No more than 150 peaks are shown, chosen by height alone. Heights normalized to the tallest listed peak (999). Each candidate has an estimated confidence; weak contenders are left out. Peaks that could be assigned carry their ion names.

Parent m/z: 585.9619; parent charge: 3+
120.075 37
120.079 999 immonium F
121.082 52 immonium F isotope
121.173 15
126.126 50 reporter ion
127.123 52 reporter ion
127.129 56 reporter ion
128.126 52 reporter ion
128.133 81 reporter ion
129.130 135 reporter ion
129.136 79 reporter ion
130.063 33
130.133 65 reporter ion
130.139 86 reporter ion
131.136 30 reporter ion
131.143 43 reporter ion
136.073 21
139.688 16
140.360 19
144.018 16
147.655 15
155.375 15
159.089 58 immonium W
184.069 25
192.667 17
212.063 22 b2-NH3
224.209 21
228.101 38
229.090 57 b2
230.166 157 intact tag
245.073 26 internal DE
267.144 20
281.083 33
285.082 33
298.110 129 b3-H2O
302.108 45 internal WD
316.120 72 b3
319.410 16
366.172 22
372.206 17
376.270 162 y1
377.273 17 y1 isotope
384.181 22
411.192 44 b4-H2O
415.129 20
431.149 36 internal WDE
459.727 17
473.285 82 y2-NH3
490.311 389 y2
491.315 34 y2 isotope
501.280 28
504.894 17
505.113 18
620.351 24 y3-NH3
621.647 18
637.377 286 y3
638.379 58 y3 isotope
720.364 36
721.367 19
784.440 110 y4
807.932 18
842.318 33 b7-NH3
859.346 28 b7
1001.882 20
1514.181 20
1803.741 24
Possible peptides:
1. NNSIWDELFFNK[TMT6plex] [99%]
Modified residues: a TMT 6/10/11-plex tag on K12
Chemical formula: C79[13C]4H119N18[15N]O23
Monoisotopic mass: 1754.8831 Da
Precursor error: -10.9 ppm
Bond coverage: 7 of 11
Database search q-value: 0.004
Neutral mass: 1754.864 Da
Residues whose order the peaks leave open: I4-E7

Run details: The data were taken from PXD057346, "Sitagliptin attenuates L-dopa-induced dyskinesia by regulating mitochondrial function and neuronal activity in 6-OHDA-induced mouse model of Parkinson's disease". Species sampled: Mus musculus. The study tests whether sitagliptin, an antidiabetic drug, reduces L-dopa-induced dyskinesia in a mouse model of Parkinson's disease made by unilateral 6-OHDA lesion. Lesioned mice received L-dopa with vehicle or with sitagliptin for 11 days, and striatal proteomes were compared by TMT 11-plex labelling with high-pH fractionation. The sample: run type: fraction series; material: striatum; mixed conditions: vehicle + L-dopa and sitagliptin + L-dopa; fraction: fraction 05. The peptides come from proteins digested with trypsin. Instrument = Orbitrap Exploris 240; fragmentation = HCD.